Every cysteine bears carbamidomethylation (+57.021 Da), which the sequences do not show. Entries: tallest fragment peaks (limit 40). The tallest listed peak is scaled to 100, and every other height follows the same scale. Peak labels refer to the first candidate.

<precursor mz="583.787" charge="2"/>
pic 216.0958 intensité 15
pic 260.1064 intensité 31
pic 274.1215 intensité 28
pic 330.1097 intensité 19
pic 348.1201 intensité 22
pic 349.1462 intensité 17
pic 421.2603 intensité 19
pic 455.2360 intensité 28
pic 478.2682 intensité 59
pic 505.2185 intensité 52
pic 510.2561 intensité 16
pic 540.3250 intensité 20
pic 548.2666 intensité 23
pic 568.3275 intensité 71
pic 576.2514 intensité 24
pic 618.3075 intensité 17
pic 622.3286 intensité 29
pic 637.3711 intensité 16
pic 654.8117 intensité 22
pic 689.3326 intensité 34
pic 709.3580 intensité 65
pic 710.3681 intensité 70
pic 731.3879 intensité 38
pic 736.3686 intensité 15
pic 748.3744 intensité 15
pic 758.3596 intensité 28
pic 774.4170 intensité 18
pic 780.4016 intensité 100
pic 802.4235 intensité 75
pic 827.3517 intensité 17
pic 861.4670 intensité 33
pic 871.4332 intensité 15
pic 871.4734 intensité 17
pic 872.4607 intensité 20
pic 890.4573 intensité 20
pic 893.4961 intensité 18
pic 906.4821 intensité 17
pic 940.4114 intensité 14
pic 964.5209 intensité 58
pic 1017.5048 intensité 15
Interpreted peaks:
* 940.4114 = y8
* 421.2603 = b4
* 568.3275 = b5
* 731.3879 = b6
* 802.4235 = b7
* 1017.5048 = b9
* 260.1064 = y2-H2O
* 348.1201 = y3-NH3
* 871.4332 = b8-H2O
* 505.2185 = int. GHFY
Sequence: IIGHFYASQM (0.99)
Molecular formula: C54H79N13O14S
Calculated mass: 1165.5590 Da
Explained intensity: 29%
Bond coverage: 6 of 9
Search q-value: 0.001
Organism: Homo sapiens
Neutral mass: 1165.559 Da
Order not shown by the fragments: G3-H4, S8-Q9

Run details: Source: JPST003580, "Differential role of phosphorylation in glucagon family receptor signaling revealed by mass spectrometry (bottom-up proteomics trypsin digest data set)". The specimen is from Homo sapiens. The sample: strain: FreeStyle 293-F; material: cells; treatment: biotinylated GCGR antagonist; dose: 1 µM; time: 10 min. The protease here was trypsin.